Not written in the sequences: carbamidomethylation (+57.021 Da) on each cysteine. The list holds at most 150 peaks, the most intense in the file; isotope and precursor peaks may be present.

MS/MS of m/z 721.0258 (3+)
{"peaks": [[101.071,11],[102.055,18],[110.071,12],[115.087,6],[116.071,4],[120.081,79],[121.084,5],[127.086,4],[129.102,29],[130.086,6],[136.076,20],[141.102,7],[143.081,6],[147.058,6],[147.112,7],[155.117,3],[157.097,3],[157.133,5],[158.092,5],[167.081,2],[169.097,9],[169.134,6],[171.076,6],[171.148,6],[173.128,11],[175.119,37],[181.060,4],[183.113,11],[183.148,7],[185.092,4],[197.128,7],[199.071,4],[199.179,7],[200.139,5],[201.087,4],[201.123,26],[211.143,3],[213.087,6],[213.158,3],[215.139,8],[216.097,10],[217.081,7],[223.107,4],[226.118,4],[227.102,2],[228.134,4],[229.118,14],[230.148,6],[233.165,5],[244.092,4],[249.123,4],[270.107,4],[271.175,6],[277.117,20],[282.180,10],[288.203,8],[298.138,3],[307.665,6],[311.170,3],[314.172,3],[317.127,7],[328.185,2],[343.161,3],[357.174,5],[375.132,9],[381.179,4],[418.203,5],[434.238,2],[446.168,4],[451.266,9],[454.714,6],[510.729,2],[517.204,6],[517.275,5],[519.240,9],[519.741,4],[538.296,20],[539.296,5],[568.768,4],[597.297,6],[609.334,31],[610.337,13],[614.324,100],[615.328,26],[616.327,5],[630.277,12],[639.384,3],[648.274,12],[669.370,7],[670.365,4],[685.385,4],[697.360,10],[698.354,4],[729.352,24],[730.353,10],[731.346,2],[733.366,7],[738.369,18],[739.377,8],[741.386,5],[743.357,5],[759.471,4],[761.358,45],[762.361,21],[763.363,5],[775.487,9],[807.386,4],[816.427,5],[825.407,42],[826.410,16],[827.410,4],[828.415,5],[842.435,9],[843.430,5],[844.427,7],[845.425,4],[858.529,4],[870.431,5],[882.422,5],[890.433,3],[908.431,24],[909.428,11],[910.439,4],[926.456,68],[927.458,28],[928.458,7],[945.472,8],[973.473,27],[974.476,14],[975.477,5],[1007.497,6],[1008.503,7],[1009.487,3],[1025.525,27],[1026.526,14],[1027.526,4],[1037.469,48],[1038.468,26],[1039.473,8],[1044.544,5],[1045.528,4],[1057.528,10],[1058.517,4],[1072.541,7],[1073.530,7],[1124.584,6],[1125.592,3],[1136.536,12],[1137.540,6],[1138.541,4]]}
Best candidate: RM(+15.99)QESLFEVVTSEASYLR, 99%
Share of listed intensity explained: 61%; Bond coverage: 13 of 17; Species: Homo sapiens
Assigned peaks: Imm-Q (101.071), Imm-E (102.055), Imm-F (120.081), Imm-F isotope (121.084), Imm-Y (136.076), y1-NH3 (158.092), SL-CO internal (173.128), y1 (175.119), SL-H2O internal (183.113), ES-H2O internal (199.071), EA internal (201.087), SL internal (201.123), ES internal (217.081), EV internal (229.118), FE-CO internal (249.123), y2-NH3 (271.175), FE internal (277.117), y2 (288.203), EVV internal (328.185), b6++ (381.179), y3-NH3 (434.238), y3 (451.266), b7++ (454.714), b8-NH3++ (510.729), b8++ (519.240), b8++ isotope (519.741), y4 (538.296), y4 isotope (539.296), b9++ (568.768), y5 (609.334), y5 isotope (610.337), b5 (648.274), b6-CH4SO (697.360), a6 (733.366), y6 (738.369), y6 isotope (739.377), b6 (761.358), b6 isotope (762.361), b6 2nd isotope (763.363), y7 (825.407), y7 isotope (826.410), y7 2nd isotope (827.410), b7-CH4SO (844.427), b7-CH4SO isotope (845.425), b7 (908.431), b7 isotope (909.428), b7 2nd isotope (910.439), y8 (926.456), y8 isotope (927.458), y8 2nd isotope (928.458), b8-CH4SO (973.473), b8-CH4SO isotope (974.476), b8-CH4SO 2nd isotope (975.477), y9-NH3 (1008.503), y9 (1025.525), y9 isotope (1026.526), y9 2nd isotope (1027.526), b8 (1037.469), b8 isotope (1038.468), b8 2nd isotope (1039.473), b9-CH4SO (1072.541), y10 (1124.584), y10 isotope (1125.592), b9 (1136.536), b9 isotope (1137.540), b9 2nd isotope (1138.541)

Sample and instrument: Species of origin: Homo sapiens. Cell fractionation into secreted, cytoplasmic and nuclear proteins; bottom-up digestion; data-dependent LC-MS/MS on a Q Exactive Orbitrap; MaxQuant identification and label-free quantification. Experimental condition: strain: primary human umbilical vein endothelial cells (HUVEC); material: cells; extract: nuclear protein fraction; treatment: untreated control; method: Q Exactive, data-dependent label-free. The sample was digested using trypsin. Fragmentation was carried out by HCD.